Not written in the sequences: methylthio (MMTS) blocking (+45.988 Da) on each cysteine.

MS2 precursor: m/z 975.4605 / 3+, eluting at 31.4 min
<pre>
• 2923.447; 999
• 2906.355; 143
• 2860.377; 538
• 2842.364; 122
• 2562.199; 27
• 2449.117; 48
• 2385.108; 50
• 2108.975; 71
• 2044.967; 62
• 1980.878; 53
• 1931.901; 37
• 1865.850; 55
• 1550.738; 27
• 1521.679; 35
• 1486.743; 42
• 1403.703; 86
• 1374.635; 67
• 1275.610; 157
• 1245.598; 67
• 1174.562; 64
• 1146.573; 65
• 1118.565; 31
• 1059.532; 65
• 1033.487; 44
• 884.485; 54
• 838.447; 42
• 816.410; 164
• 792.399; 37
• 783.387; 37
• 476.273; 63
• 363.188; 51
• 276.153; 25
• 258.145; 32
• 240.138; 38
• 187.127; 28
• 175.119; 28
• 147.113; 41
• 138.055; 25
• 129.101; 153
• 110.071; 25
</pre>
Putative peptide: LSIIERGDCIEKM(ox)EADDKPQDLSEK, probability 99%
Modified residues: oxidation on M13
Chemical formula: C120H202N32O46S3
Matched intensity: 45%
Bond coverage: 15 of 24
Measured neutral mass: 2923.360 Da
Residues the ladder does not order: L1-D8, P19-D21
Peaks accounted for: 129.101 = y1-H2O+; 147.113 = y1+; 258.145 = y2-H2O+; 276.153 = y2+; 363.188 = y3+; 476.273 = y4+; 816.410 = y7+; 884.485 = b8+; 1033.487 = b9+; 1059.532 = y9+; 1118.565 = a10+; 1146.573 = b10+; 1174.562 = y10+; 1245.598 = y11+; 1275.610 = b11+; 1374.635 = y12+; 1403.703 = b12+; 1486.743 = b13-CH4SO+; 1521.679 = y13+; 1550.738 = b13+; 1865.850 = b16+; 1980.878 = b17+; 2044.967 = b18-CH4SO+; 2108.975 = b18+; 2385.108 = b21-CH4SO+; 2449.117 = b21+; 2562.199 = b22+

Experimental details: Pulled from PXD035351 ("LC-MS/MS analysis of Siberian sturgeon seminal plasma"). Source organism: Acipenser baerii. Sample details: material: seminal plasma; treatment: LH-RH injection. Digest: trypsin. The instrument used was Orbitrap Exploris 480.